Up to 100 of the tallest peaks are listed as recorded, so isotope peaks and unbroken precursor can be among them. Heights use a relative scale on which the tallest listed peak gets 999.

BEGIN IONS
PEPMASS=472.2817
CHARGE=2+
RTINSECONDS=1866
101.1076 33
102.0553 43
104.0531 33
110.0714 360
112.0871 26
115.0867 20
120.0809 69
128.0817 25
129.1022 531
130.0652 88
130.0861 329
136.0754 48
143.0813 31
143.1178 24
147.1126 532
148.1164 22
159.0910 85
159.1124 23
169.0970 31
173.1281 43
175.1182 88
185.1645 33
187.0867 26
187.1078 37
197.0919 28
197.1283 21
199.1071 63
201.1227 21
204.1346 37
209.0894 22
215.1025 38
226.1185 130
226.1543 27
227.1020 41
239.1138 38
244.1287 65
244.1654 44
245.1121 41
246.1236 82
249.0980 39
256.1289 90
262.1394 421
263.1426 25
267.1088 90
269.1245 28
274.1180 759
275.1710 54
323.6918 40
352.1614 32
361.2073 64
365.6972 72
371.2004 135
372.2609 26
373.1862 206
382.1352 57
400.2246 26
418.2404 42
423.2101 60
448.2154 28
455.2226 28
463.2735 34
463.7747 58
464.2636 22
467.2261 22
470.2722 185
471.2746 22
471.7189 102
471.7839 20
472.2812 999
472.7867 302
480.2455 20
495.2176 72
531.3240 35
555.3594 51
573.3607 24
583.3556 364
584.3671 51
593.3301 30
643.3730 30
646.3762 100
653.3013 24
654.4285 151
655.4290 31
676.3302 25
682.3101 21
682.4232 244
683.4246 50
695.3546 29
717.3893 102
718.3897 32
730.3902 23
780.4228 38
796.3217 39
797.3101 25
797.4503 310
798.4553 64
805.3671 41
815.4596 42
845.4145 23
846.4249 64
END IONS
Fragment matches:
147.1126,y1 +K
262.1394,y2 +D
361.2073,y3 +V
573.3607,y5 +VL
371.2004,b3 +RVD
470.2722,b4 +V
583.3556,b5 +L
682.4232,b6 +V
797.4503,b7 +D
129.1022,y1-H2O
130.0861,y1-NH3
244.1287,y2-H2O
245.1121,y2-NH3
780.4228,b7-NH3
555.3594,a5
654.4285,a6
463.2735,precursor-H2O++
472.2812,precursor++
101.1076,imm K
112.0871,imm R-NH3
148.1164,y1 13C
263.1426,y2 13C
471.2746,b4 13C
472.7867,precursor++ 13C
655.4290,a6 13C
683.4246,b6 13C
798.4553,b7 13C
Suggested sequence: RVDVLVDK (prob. 98%)
Theoretical neutral mass: 942.5498 Da; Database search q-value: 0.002; Neutral mass: 942.549 Da; Cleavage: one end was not made by the enzyme; Order not shown by the fragments: R1-D3

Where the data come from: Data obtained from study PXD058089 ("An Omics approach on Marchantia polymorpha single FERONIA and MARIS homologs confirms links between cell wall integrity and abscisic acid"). Taxonomy: Marchantia polymorpha. Sample conditions: run type: fraction series; material: thallus with rhizoids; pooled conditions: Tak-1, Tak-2, Mpfer-1, Mpmri-1; extract: strong cation exchange fractionation; fraction: SCX fraction 8. Digestion of the proteins employed trypsin. Instrument and fragmentation method: Q Exactive Plus, HCD.